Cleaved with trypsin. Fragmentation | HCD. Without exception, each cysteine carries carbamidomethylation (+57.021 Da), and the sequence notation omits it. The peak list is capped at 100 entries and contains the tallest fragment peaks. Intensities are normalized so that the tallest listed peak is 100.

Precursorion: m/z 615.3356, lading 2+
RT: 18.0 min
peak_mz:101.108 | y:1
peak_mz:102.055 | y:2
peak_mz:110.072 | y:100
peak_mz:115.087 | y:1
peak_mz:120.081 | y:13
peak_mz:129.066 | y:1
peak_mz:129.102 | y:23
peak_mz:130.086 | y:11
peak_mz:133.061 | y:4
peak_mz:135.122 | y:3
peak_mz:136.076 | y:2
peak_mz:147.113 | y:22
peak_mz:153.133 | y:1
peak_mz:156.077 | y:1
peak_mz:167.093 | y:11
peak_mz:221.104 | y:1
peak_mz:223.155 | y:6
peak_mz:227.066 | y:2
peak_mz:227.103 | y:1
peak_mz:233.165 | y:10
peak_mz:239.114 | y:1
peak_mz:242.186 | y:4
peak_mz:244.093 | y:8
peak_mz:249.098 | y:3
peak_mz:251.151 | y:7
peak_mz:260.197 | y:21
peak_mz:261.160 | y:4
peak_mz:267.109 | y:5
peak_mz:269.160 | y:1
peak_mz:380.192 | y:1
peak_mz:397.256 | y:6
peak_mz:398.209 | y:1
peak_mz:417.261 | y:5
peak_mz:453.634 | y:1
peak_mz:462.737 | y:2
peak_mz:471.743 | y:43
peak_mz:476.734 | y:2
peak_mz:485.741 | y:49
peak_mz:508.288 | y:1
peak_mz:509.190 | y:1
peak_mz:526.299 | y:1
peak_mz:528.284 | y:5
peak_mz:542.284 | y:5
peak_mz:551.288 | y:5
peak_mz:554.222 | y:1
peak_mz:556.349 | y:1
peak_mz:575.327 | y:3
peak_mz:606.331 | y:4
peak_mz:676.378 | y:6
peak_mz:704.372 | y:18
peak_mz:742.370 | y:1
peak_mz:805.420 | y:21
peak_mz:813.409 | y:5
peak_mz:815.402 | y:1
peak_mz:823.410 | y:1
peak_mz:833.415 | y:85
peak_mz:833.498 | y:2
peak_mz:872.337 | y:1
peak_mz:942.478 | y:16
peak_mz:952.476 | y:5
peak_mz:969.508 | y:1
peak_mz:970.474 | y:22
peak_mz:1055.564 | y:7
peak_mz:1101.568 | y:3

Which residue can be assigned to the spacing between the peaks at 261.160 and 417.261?
Taking the difference yields 156.101, in agreement with arginine (R), residue mass 156.101.

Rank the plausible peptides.
#1 FLRASEEHLK [firm, 99%]

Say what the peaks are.
  101.11 imm. K
  102.06 imm. E
  110.07 imm. H
  120.08 imm. F
  129.10 y1-H2O
  130.09 y1-NH3
  147.11 y1
  223.16 internal HL-CO
  233.17 a2
  239.11 internal EH-CO
  242.19 y2-H2O
  249.10 internal EH-H2O
  251.15 internal HL
  260.20 y2
  261.16 b2
  267.11 internal EH
  380.19 internal EHL
  397.26 y3
  417.26 b3
  476.73 b8-H2O(2+)
  485.74 b8(2+)
  508.29 y4-H2O
  526.30 y4
  542.28 b9(2+)
  575.33 b5
  606.33 parent-H2O(2+)
  676.38 a6
  704.37 b6
  742.37 y6
  805.42 a7
  813.41 y7
  815.40 b7-H2O
  833.42 b7
  942.48 a8
  969.51 y8
  970.47 b8

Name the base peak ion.
m/z 110.072, ion imm. H, the immonium ion of histidine.

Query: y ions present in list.
y1, y2, y3, y4, y6, y7 and y8.

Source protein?
Nucleoside diphosphate kinase B (Nme2, Q01768), residues 40 to 49 (shared; other genes: 2).

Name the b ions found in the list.
b2, b3, b5, b6, b7, b8 and b9.